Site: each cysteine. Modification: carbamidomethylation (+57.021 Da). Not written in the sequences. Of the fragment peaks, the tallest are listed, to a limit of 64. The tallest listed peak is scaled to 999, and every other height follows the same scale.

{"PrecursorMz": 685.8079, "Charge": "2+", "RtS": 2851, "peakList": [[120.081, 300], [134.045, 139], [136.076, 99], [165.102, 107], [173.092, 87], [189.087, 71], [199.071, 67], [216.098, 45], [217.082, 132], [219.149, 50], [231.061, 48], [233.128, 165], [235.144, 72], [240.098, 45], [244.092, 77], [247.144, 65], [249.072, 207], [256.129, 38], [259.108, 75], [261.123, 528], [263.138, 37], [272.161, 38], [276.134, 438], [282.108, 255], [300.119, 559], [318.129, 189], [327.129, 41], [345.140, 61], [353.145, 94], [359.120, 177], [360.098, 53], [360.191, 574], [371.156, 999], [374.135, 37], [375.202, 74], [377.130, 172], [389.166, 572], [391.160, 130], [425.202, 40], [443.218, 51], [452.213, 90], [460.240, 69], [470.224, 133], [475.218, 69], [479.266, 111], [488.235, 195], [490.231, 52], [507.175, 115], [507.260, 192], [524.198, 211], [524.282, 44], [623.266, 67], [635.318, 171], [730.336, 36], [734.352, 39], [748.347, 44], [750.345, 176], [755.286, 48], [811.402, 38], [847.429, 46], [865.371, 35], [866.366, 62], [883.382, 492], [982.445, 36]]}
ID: DTTAVPYVFQDD, probability 99%
PTMs: none
Elemental formula: C61H87N13O23
Calculated monoisotopic mass: 1369.6038 Da
Mass error: -1.8 ppm
Protein: Small ribosomal subunit protein mS39 (PTCD3, Q96EY7)
Species: Homo sapiens
Measured neutral mass: 1369.601 Da
Order not fixed by the main ion series: D1-T2, P6-Y7
Fragment ions:
* 134.045 = y1
* 249.072 = y2
* 377.130 = y3
* 524.198 = y4
* 623.266 = y5
* 883.382 = y7
* 982.445 = y8
* 217.082 = b2
* 318.129 = b3
* 389.166 = b4
* 488.235 = b5
* 748.347 = b7
* 231.061 = y2-18
* 359.120 = y3-18
* 507.175 = y4-17
* 865.371 = y7-18
* 199.071 = b2-18
* 300.119 = b3-18
* 371.156 = b4-18
* 470.224 = b5-18
* 730.336 = b7-18
* 189.087 = a2
* 460.240 = a5
* 173.092 = internal TA
* 216.098 = internal QD-28
* 219.149 = internal VF-28
* 233.128 = internal PY-28
* 235.144 = internal YV-28
* 244.092 = internal QD
* 247.144 = internal VF
* 261.123 = internal PY
* 263.138 = internal YV
* 272.161 = internal TAV
* 276.134 = internal FQ
* 360.191 = internal VPY
* 375.202 = internal VFQ
* 391.160 = internal FQD
* 490.231 = internal VFQD
* 507.260 = internal PYVF
* 635.318 = internal PYVFQ
* 750.345 = internal PYVFQD
* 120.081 = immonium F
* 136.076 = immonium Y

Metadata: Sampled organism(s): Homo sapiens. Fragmentation by HCD.